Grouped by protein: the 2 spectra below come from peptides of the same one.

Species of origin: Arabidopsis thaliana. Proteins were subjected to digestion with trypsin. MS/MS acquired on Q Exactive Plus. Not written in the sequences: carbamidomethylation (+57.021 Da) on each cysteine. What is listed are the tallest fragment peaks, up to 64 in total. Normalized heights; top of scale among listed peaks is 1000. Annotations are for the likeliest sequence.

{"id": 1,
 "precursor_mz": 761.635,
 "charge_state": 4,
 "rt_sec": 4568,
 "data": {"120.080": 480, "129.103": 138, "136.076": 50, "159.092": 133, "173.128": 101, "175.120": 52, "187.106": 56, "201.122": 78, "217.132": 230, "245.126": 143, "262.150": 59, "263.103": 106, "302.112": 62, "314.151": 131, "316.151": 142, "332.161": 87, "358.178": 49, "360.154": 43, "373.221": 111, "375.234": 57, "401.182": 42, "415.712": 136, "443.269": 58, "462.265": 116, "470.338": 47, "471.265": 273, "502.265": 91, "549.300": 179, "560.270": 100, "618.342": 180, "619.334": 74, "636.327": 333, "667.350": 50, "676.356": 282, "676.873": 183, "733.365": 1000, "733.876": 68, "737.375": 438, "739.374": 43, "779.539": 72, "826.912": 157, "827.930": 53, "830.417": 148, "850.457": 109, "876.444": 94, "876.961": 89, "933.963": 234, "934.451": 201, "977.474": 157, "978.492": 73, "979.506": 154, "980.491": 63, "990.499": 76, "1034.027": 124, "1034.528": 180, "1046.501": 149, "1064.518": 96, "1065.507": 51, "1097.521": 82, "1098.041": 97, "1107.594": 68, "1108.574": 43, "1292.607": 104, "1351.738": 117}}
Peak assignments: y1 +R (175.12); y2 +S (262.15); y3 +L (375.23); y4 +S (462.27); y5 +S (549.30); y6 +S (636.33); y7 +T (737.38); y8 +L (850.46); y9 +E (979.51); y10 +K (1107.59); y12 +PF (1351.74); y12^2 (676.36); y13^2 +D (733.88); y14^2 +W (826.91); y15^2 +V (876.44); y16^2 +D (933.96); y17^2 +L (990.50); y18^2 +S (1034.03); b3 +RSN (358.18); b4 +I (471.27); b5 +F (618.34); b6 +D (733.37); b7 +P (830.42); b7^2 (415.71); b8 +F (977.47); b9 +S (1064.52); b11 +LD (1292.61); b18^2 (1097.52); y2-NH3 (245.13); y11-NH3^2 (619.33); y12-H2O^2 (667.35); b9-H2O (1046.50); a4 (443.27); int SL-CO (173.13); int SL (201.12); int FD (263.10); int WD (302.11); int PFS-H2O (314.15); int SLD (316.15); int PFS (332.16); int FDP (360.15); int PFK (373.22); int DVW (401.18); int PFKE (502.27); int PFSLD (560.27); imm F (120.08); imm W (159.09); y18^2+i (1034.53)
ID: RSNIFDPFSLDVWDPFKELTSSSLSR (99%)

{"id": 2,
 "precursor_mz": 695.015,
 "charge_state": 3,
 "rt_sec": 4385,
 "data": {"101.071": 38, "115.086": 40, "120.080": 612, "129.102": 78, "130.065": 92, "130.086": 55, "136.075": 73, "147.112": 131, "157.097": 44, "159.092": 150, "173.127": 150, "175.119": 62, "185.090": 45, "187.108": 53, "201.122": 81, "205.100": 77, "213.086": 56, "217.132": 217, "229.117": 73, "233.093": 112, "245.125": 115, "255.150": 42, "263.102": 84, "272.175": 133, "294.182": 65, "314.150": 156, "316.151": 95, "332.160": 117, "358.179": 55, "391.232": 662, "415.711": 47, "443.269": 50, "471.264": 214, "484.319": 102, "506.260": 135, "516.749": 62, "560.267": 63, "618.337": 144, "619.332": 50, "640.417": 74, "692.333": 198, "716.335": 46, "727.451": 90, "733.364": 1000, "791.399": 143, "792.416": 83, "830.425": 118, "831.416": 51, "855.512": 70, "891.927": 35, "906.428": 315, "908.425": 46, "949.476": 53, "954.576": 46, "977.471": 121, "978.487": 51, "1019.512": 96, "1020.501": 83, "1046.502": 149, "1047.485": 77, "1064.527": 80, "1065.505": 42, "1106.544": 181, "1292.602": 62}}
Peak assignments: y1 +K (147.11); y2 +F (294.18); y3 +P (391.23); y4 +D (506.26); y5 +W (692.33); y6 +V (791.40); y7 +D (906.43); y8 +L (1019.51); y9 +S (1106.54); b3 +RSN (358.18); b4 +I (471.26); b5 +F (618.34); b6 +D (733.36); b7 +P (830.43); b7^2 (415.71); b8 +F (977.47); b9 +S (1064.53); b11 +LD (1292.60); y1-H2O (129.10); y1-NH3 (130.09); y4-NH3^2 (245.13); b6-NH3 (716.34); b9-H2O (1046.50); b9-NH3 (1047.49); a4 (443.27); a8 (949.48); int SL-CO (173.13); int DP-CO (185.09); int SL (201.12); int DP (213.09); int LD (229.12); int FD (263.10); int PFS-H2O (314.15); int PFS (332.16); int PFSLD (560.27); imm F (120.08); imm W (159.09)
ID: RSNIFDPFSLDVWDPFK (99%)

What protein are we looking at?
17.6 kDa class I heat shock protein 2 (HSP17.6B, Q9ZW31).

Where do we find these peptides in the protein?
RSNIFDPFSLDVWDPFK (13-29), RSNIFDPFSLDVWDPFKELTSSSLSR (13-38).

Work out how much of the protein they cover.
Sequence coverage is 17% (26 of 153 residues).